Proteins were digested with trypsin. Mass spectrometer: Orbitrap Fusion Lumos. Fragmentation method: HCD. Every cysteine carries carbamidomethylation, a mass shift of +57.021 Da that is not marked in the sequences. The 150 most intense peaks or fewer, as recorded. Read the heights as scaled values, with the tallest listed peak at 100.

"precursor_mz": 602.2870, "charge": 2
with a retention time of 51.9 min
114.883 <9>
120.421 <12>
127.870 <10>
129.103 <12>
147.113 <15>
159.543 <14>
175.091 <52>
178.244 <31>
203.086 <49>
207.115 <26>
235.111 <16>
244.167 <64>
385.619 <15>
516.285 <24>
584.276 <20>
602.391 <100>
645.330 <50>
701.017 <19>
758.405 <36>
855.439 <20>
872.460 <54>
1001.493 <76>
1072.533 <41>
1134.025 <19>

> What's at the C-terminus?
Residue: lysine (K).

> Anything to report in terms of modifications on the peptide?
No modifications to list.

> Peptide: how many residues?
The peptide has 11 residues.

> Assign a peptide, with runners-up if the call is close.
MAENLENSAPK, high

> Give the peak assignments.
y1-H2O 129.103
y1 147.113
a2 175.091
b2 203.086
y2 244.167
y5 516.285
y6 645.330
y7 758.405
y8-NH3 855.439
y8 872.460
y9 1001.493
y10 1072.533

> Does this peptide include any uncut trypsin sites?
Count: 0.

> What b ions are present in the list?
b2.

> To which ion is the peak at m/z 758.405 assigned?
Peak m/z 758.405 -> y7: the last 7 residues (LENSAPK), charge 1+.